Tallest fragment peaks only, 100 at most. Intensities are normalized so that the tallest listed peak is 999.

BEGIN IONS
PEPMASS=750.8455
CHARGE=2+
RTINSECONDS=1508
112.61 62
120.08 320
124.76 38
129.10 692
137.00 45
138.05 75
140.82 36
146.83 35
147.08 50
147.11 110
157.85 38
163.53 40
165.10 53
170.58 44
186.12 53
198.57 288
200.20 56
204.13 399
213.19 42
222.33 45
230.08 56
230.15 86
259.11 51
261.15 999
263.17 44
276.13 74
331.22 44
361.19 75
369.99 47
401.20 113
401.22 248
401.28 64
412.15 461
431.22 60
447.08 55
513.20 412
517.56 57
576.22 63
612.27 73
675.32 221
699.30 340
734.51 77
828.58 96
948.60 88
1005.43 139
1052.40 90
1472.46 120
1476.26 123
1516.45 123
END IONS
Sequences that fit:
1. TKTENDISVTC(triox)GGK, 0.85
Modified residues: trioxidation on C11 | Molecular formula: C58H101N17O27S | Precursor error: -0.6 ppm | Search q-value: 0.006 | Protein: Voltage-dependent anion-selective channel,putative (G4M1U8) | Observed mass: 1499.676 Da | Order not shown by the fragments: T1-K2, T3-I7
Peak annotations:
y1-H2O: 129.10
y1: 147.11
y2-H2O: 186.12
y2: 204.13
int. ND: 230.08
b2: 230.15
y3: 261.15
y4: 412.15
y5: 513.20
y6: 612.27
y7: 699.30

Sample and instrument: Organism(s): Schistosoma mansoni. Recorded for this sample: material: esophageal fragment of adult worm; time: adult, 45 days after mouse infection. Proteins were digested with trypsin. The spectra were recorded on Q Exactive HF.